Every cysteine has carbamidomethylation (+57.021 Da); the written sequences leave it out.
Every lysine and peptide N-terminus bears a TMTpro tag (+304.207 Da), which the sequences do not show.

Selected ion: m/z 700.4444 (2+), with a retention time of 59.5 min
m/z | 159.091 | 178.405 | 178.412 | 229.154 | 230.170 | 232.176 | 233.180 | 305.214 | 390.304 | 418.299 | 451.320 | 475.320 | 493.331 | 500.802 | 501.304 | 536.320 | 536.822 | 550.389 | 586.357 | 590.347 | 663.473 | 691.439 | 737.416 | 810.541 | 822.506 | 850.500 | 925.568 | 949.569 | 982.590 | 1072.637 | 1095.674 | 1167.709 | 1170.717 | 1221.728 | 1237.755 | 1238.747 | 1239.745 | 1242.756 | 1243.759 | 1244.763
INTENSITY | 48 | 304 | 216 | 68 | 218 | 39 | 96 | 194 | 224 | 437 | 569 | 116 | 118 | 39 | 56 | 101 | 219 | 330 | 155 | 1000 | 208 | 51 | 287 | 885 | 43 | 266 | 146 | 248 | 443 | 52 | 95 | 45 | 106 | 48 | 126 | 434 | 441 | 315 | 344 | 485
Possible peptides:
1. IGN[Deamidated]FIVK (firm)
Molecular formula: C54[13C]14H112N10[15N]4O16
Monoisotopic mass: 1398.8732 Da
Share of listed intensity explained: 57%
Bonds covered: 6 of 6
Protein: Sorbitol dehydrogenase (SORD, Q00796)
Precursor neutral mass: 1398.874 Da
Residues whose order the peaks leave open: none
Fragment annotation: {"y1": 451.320, "y2": 550.389, "y3": 663.473, "y4": 810.541, "y5": 925.568, "y6": 982.590, "b1": 418.299, "b2": 475.320, "b3": 590.347, "b4": 737.416, "b5": 850.500, "b6": 949.569, "a1": 390.304, "a5": 822.506, "p-H2O++": 691.439, "whole tag": 305.214}

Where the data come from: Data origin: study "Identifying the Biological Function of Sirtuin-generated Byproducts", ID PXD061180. The sample analysed here came from Homo sapiens. HCT116 NP-40 lysates treated 30 min with 1 mM metabolite or water, heated 48-58 °C, soluble fraction pooled, SP3 trypsin/LysC digestion, TMTpro labelling, basic RP fractionation (12 fractions), nanoLC-MS/MS on Orbitrap Fusion Lumos, HCD MS2. Sample conditions: strain: HCT116; material: cell lysate; extract: soluble fraction after 48-58 °C heat gradient; multiplexed treatments: water control, O-acetyl-ADP-ribose, ADP-ribose, nicotinamide, NAD, AMP (1 mM each). Protein digestion was performed with trypsin. Acquired on Orbitrap Fusion Lumos with HCD.